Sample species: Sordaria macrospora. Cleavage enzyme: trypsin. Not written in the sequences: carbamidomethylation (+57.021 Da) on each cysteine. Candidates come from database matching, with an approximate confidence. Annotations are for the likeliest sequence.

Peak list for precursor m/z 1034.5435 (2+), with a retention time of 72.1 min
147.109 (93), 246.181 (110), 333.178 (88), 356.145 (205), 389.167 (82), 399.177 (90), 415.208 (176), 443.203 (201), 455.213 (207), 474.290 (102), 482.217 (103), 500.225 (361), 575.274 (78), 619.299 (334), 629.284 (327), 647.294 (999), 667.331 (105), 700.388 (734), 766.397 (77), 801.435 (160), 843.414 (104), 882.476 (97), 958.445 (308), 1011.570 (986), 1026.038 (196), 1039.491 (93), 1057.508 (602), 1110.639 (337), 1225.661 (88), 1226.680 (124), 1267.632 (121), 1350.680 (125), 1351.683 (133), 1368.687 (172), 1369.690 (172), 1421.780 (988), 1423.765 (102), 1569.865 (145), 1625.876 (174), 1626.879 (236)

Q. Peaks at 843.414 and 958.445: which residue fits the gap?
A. The residue mass of aspartate (D) is 115.027, which matches the gap of 115.031.

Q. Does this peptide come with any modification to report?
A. No, there is none to report.

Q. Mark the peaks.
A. 246.181 y2; 356.145 internal PEE; 399.177 internal FGHG; 415.208 a4; 443.203 b4; 455.213 internal PEEV; 474.290 y4; 482.217 b5-H2O; 500.225 b5; 619.299 a6; 629.284 b6-H2O; 647.294 b6; 667.331 internal PLTPEE; 700.388 y6; 801.435 y7; 843.414 b8; 958.445 b9; 1011.570 y9; 1039.491 b10-H2O; 1057.508 b10; 1110.639 y10; 1225.661 y11; 1350.680 b13-H2O; 1351.683 b13-H2O isotope; 1368.687 b13; 1369.690 b13 isotope; 1421.780 y13; 1625.876 y15; 1626.879 y15 isotope

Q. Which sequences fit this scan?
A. TFGHGFPVDVPLTPEEVVK
Estimated confidence: 99%

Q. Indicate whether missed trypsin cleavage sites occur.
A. No missed sites.